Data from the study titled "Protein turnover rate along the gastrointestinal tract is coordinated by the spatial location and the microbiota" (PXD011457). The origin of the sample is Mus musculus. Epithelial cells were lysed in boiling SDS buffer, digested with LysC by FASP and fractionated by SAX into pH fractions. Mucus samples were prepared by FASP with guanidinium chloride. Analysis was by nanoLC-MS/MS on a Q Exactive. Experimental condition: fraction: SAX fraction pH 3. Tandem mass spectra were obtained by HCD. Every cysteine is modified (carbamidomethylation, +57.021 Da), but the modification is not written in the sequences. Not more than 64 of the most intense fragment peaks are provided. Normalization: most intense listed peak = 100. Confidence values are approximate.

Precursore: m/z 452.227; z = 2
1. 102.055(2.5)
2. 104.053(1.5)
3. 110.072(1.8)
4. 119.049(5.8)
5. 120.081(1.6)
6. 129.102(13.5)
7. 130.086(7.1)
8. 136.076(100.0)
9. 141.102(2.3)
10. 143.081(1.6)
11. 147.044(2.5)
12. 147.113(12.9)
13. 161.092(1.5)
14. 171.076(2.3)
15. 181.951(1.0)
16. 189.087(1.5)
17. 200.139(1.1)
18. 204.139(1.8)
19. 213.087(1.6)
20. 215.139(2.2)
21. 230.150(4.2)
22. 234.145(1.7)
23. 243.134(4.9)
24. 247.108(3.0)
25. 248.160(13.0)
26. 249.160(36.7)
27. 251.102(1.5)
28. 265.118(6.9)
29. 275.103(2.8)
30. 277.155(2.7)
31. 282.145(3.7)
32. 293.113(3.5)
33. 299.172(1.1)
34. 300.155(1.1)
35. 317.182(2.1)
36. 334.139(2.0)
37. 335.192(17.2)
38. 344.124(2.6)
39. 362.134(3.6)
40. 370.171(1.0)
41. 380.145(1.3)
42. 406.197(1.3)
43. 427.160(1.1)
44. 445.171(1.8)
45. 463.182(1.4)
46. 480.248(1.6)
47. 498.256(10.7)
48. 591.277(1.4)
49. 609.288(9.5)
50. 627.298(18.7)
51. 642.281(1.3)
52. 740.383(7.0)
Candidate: YIEYSTK
Probability correct: 0.99
Elemental formula: C42H62N8O14 | Calculated monoisotopic mass: 902.4385 Da | Backbone bonds with an ion: 6 of 6 | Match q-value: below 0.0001 | Protein match: Diacylglycerol kinase alpha (Dgka, O88673) | Protein positions: 19-25 | Taxon: Mus musculus | Precursor neutral mass: 902.439 Da | Residues whose order the peaks leave open: none
Assignments:
147.113	y1
248.160	y2
335.192	y3
498.256	y4
627.298	y5
740.383	y6
277.155	b2
406.197	b3
129.102	y1-H2O
130.086	y1-NH3
230.150	y2-H2O
317.182	y3-H2O
480.248	y4-H2O
609.288	y5-H2O
249.160	a2
161.092	int(ST-CO)
171.076	int(ST-H2O)
189.087	int(ST)
215.139	int(IE-CO)
243.134	int(IE)
251.102	int(YS)
265.118	int(EY-CO)
275.103	int(EY-H2O)
293.113	int(EY)
362.134	int(EYS-H2O)
380.145	int(EYS)
102.055	imm. E
136.076	imm. Y